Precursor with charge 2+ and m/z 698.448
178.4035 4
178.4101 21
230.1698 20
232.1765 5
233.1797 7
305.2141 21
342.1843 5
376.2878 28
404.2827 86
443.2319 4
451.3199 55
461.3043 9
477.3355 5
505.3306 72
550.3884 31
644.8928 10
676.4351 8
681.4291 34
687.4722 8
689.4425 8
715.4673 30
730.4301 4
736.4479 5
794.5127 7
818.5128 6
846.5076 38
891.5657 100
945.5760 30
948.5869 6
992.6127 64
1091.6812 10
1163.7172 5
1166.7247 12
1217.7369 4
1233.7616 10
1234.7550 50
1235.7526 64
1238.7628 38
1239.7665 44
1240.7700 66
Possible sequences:
  (+304.21)-VTPLMVK(+304.21) (0.99)
PTMs: a TMTpro tag on the N-terminus and a TMTpro tag on K7
Molecular formula: C52[13C]14H116N10[15N]4O15S
Theoretical neutral mass: 1394.8816 Da
Explained intensity: 61%
Backbone bonds with an ion: 6 of 6
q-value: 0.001
Annotation: 451.3199 = y1, 550.3884 = y2, 681.4291 = y3, 794.5127 = y4, 891.5657 = y5, 992.6127 = y6, 404.2827 = b1, 505.3306 = b2, 715.4673 = b4, 846.5076 = b5, 945.5760 = b6, 376.2878 = a1, 477.3355 = a2, 687.4722 = a4, 818.5128 = a5, 689.4425 = p-H2O++, 342.1843 = int PLM, 443.2319 = int TPLM, 305.2141 = tag ion

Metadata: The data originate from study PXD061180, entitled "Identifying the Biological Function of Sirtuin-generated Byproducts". Organism of origin: Homo sapiens. Sample conditions: strain: HCT116; material: cell lysate; extract: soluble fraction after 48-58 °C heat gradient; multiplexed treatments: water control, O-acetyl-ADP-ribose, ADP-ribose, nicotinamide, NAD, AMP (1 mM each). Proteolytic enzyme: trypsin. Recorded with HCD fragmentation (instrument: Orbitrap Fusion Lumos).